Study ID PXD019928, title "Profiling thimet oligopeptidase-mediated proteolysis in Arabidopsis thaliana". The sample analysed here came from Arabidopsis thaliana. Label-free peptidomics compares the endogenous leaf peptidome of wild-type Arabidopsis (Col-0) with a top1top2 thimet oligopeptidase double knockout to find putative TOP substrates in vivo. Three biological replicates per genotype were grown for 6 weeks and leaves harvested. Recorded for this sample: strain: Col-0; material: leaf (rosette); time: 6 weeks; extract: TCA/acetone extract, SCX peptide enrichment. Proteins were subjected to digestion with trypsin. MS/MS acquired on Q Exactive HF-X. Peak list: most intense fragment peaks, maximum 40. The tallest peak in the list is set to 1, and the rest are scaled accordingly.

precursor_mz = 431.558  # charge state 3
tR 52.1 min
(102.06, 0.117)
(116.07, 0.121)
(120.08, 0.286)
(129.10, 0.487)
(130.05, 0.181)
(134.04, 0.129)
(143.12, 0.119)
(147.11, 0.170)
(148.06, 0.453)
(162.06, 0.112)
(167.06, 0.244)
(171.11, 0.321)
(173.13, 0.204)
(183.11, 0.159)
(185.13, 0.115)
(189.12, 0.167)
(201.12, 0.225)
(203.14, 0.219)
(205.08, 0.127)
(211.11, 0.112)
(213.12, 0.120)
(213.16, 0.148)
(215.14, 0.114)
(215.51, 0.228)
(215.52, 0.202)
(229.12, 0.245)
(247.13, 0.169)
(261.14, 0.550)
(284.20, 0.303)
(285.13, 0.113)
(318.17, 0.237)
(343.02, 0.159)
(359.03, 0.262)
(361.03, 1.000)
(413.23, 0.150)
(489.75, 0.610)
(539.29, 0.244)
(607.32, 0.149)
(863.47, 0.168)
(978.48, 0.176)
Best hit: NTVDGAKRVFGE
P(correct): 0.99
Modifications: none | Calculated monoisotopic mass: 1291.6521 Da | Backbone bonds with an ion: 6 of 11 | Residues whose order the peaks leave open: N1-T2, G5-K7, R8-F10
Identified fragments: y9^2 489.75, y1 148.06, imm(F) 120.08, y10^2 539.29, y1-H2O 130.05, y8 863.47, y5 607.32, y2 205.08, imm(E) 102.06